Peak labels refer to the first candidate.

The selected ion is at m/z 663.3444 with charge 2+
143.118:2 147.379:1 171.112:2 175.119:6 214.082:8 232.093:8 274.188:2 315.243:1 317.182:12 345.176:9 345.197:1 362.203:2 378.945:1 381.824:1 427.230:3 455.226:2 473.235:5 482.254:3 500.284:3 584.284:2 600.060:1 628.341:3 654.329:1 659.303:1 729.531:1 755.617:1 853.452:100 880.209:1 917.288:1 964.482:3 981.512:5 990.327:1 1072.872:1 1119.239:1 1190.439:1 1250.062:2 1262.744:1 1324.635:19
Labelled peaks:
  853.452 y_8
  317.182 a_4
  345.176 b_4
  232.093 b_3
  214.082 b_3-H2O
  175.119 y_1
  473.235 b_5
  981.512 y_9
  628.341 y_6
  964.482 y_9-NH3
  427.230 y_8^2
  500.284 y_4
  482.254 y_9-H2O^2
  455.226 b_5-H2O
  171.112 int(GL)
  143.118 int(GL-CO)
  274.188 y_2
Proposed sequence: SSGLQPQGAPEVR
Confidence: secure
Other candidates: none found
Elemental formula: C55H92N18O20
Calculated mass: 1324.6735 Da
Bonds covered: 7 of 12
Protein's organism: Mus musculus
Neutral mass: 1324.674 Da

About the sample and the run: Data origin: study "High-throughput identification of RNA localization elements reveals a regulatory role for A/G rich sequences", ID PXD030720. Species: Mus musculus. Experimental condition: material: RNA pull-down eluate from differentiated neuronal cell lysate; extract: desthiobiotinylated RNA affinity purification. Peptides were produced with trypsin as the protease. Which instrument? Q Exactive HF. Fragment peaks have been charge-reduced to 1+ wherever their charge could be determined.